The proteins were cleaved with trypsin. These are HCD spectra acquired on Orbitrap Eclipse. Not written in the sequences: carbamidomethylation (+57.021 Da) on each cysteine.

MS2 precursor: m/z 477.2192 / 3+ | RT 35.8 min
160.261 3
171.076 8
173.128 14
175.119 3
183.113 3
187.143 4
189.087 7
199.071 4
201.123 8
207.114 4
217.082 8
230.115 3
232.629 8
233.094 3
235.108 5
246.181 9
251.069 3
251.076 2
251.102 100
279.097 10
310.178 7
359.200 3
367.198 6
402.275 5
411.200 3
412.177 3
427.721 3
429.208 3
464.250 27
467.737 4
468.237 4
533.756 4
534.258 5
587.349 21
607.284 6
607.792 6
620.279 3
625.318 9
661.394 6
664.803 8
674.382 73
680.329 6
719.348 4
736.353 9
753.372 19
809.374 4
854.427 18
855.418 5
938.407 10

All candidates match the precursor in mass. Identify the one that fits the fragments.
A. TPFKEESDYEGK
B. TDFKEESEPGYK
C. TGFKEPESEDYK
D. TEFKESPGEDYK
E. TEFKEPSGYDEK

B, which is TDFKEESEPGYK. The counts of b and y ions that match are 1 for A, 11 for B, 2 for C, 2 for D and 1 for E.

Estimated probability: 99%
Identified fragments: {"y4": 464.250, "y8": 938.407, "b2": 217.082, "y4++": 232.629, "y11++": 664.803, "y2": 310.178, "a2": 189.087, "y10++": 607.284, "y3": 367.198, "y6": 680.329, "int(FKEE)": 534.258, "y9++": 533.756, "y7": 809.374, "b2-H2O": 199.071}